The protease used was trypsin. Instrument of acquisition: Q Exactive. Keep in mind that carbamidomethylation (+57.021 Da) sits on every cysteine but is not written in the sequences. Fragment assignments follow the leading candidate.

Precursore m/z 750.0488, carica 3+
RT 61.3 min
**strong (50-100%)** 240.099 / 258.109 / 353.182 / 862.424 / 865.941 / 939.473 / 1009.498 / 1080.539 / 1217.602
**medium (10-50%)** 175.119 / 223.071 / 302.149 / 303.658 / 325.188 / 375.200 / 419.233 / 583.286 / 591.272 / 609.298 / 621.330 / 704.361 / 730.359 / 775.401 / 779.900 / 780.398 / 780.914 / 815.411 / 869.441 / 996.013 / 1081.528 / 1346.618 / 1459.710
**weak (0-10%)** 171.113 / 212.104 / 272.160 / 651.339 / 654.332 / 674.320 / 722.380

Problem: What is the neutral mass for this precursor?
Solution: Computed: 2247.125 Da. Method: (m/z − 1.00728) × 3.

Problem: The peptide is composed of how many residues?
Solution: It contains 20 residues.

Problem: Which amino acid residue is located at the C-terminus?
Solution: Arginine, written R.

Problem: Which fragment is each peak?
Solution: 175.119 is y1 +R; 375.200 is y3 +AE; 591.272 is y5 +TD; 704.361 is y6 +L; 775.401 is y7 +A; 862.424 is y8 +S; 1009.498 is y9 +F; 1080.539 is y10 +A; 1217.602 is y11 +H; 609.298 is y11(2+); 1346.618 is y12 +E; 1459.710 is y13 +L; 730.359 is y13(2+); 779.900 is y14(2+) +V; 815.411 is y15(2+) +A; 865.941 is y16(2+) +T; 939.473 is y17(2+) +F; 996.013 is y18(2+) +L; 258.109 is b2 +EQ; 240.099 is b2-18; 353.182 is b3-18; 171.113 is internal AV; 272.160 is internal TAV; 780.398 is y14(2+) M+1

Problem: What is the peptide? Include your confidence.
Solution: EQLFTAVLEHAFSALTDAER
How sure: 0.99

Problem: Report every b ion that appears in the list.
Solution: b2.

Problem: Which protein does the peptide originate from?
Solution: TetR family transcriptional regulator (WI38_13960, A0A124KXU2, Burkholderia ubonensis), residues 57 to 76; the same sequence is also encoded elsewhere (other genes: 1).

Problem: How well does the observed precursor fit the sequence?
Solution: The expected m/z is 750.0463, making the error +3.3 ppm.

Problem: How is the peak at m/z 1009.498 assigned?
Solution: Peak at m/z 1009.498, assigned y9: the last 9 residues (FSALTDAER), charge 1+.